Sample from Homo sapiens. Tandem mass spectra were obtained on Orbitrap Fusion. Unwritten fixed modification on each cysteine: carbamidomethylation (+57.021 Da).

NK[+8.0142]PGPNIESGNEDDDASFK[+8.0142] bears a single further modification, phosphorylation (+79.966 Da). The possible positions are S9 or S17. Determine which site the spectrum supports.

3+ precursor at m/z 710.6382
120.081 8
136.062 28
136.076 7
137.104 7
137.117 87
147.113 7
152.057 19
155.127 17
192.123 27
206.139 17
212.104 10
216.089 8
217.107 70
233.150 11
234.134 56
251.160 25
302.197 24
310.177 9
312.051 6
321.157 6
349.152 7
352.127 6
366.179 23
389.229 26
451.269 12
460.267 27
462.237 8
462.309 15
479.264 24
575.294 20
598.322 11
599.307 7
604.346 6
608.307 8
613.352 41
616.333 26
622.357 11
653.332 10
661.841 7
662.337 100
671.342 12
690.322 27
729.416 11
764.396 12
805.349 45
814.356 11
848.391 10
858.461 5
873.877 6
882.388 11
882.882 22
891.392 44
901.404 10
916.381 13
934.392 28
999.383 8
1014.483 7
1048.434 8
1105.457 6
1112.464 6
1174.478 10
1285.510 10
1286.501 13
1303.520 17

Assigned site S9: NK[+8.0142]PGPNIES[+79.9663]GNEDDDASFK[+8.0142]. y6 at 690.322, y7 at 805.349 and y8 at 934.392: consistent with S9, not with S17.

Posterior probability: 99%
Ions assigned: y1 = 155.127, y2 = 302.197, y3 = 389.229, y4 = 460.267, y5 = 575.294, y6 = 690.322, y7 = 805.349, y8 = 934.392, y9 = 1048.434, y10 = 1105.457, b2 = 251.160, b6 = 616.333, b7 = 729.416, b8 = 858.461, y1-18 = 137.117, y8-18 = 916.381, y11-98 = 1174.478, y12-98 = 1303.520, y15-98(2+) = 814.356, y17-98(2+) = 891.392, b2-18 = 233.150, b2-17 = 234.134, b6-18 = 598.322, b6-17 = 599.307, int(PN) = 212.104, int(PGPN) = 366.179, int(PGPNI) = 479.264, int(PGPNIE) = 608.307, imm(F) = 120.081